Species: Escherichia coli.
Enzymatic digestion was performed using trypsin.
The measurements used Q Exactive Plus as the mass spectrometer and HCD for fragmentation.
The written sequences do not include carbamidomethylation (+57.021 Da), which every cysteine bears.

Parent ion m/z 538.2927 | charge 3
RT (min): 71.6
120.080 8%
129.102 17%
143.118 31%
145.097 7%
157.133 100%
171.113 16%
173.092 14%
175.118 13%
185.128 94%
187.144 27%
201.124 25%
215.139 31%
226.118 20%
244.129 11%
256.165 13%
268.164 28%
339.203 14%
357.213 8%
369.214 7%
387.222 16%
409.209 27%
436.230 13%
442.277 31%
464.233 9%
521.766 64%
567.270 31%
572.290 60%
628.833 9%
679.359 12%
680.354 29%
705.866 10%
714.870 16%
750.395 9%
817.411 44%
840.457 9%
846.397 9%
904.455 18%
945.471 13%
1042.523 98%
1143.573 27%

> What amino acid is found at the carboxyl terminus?
Arginine (R).

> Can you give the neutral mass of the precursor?
1611.856 Da, calculated as (m/z − 1.00728) × 3.

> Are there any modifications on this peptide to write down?
Nope.

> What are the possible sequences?
- LAATITPQHLMFNR: 0.99

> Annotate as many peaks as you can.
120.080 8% [immonium F]
129.102 17% [?]
143.118 31% [?]
145.097 7% [internal AT-CO]
157.133 100% [a2]
171.113 16% [?]
173.092 14% [internal AT]
175.118 13% [y1]
185.128 94% [b2]
187.144 27% [internal TI-CO]
201.124 25% [?]
215.139 31% [internal TI]
226.118 20% [internal PQ]
244.129 11% [internal AAT]
256.165 13% [b3]
268.164 28% [?]
339.203 14% [b4-H2O]
357.213 8% [b4]
369.214 7% [?]
387.222 16% [internal ATIT]
409.209 27% [y6++]
436.230 13% [y3]
442.277 31% [?]
464.233 9% [?]
521.766 64% [y8++]
567.270 31% [y4]
572.290 60% [y9++]
628.833 9% [y10++]
679.359 12% [y11++]
680.354 29% [y5]
705.866 10% [y12-H2O++]
714.870 16% [y12++]
750.395 9% [y13++]
817.411 44% [y6]
840.457 9% [?]
846.397 9% [?]
904.455 18% [?]
945.471 13% [y7]
1042.523 98% [y8]
1143.573 27% [y9]

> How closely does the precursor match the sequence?
With a calculated m/z of 538.2925, the error comes to +0.5 ppm.

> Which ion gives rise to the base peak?
The ion observed at m/z 157.133 is a2. It represents the first 2 residues (LA), charge 1+, minus CO.

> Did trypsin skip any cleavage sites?
Missed sites: 0.

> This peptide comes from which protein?
Dihydroorotase (pyrC, Q8X8N8), residues 195 to 208.